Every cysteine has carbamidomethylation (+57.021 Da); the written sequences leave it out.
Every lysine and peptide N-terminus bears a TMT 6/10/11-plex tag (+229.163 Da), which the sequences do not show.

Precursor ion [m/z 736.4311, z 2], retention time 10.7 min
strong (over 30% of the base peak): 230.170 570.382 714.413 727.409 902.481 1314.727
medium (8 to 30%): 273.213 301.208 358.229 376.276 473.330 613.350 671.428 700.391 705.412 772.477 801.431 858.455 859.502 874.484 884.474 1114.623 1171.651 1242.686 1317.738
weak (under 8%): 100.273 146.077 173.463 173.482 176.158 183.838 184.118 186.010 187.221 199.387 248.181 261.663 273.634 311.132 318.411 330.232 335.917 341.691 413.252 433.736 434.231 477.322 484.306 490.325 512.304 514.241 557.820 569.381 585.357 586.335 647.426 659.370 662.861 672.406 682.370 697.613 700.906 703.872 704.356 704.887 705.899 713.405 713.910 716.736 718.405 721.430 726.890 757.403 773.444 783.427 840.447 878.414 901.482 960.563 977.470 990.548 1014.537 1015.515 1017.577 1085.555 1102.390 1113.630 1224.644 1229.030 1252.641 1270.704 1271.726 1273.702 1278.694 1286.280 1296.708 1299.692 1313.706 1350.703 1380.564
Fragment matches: 376.276 (y1), 473.330 (y2), 570.382 (y3), 671.428 (y4), 772.477 (y5), 859.502 (y6), 960.563 (y7), 1017.577 (y8), 1114.623 (y9), 557.820 (y9++), 1171.651 (y10), 586.335 (y10++), 301.208 (b1), 358.229 (b2), 512.304 (b4), 613.350 (b5), 700.391 (b6), 801.431 (b7), 902.481 (b8), 682.370 (b6-H2O), 783.427 (b7-H2O), 884.474 (b8-H2O), 273.213 (a1), 330.232 (a2), 484.306 (a4), 585.357 (a5), 874.484 (a8), 230.170 (cleaved tag)
Putative peptide: AGPGTSTTPPK
Reliability: 0.99
Lower-ranked matches: -
Modifications: only the fixed ones; Chemical formula: C59[13C]8H112N14[15N]2O20; Theoretical neutral mass: 1470.8448 Da; Intensity explained: 50%; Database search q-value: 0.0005; Species: Chlamydomonas reinhardtii; Precursor neutral mass: 1470.848 Da; Order not fixed by the main ion series: none

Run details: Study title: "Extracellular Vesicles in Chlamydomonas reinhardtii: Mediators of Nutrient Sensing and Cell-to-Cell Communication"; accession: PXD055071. The specimen is from Chlamydomonas reinhardtii. Conditions of this sample: material: extracellular vesicles from culture medium. The protease used was trypsin. The mass spectrometer used was Orbitrap Fusion, with HCD as the fragmentation method.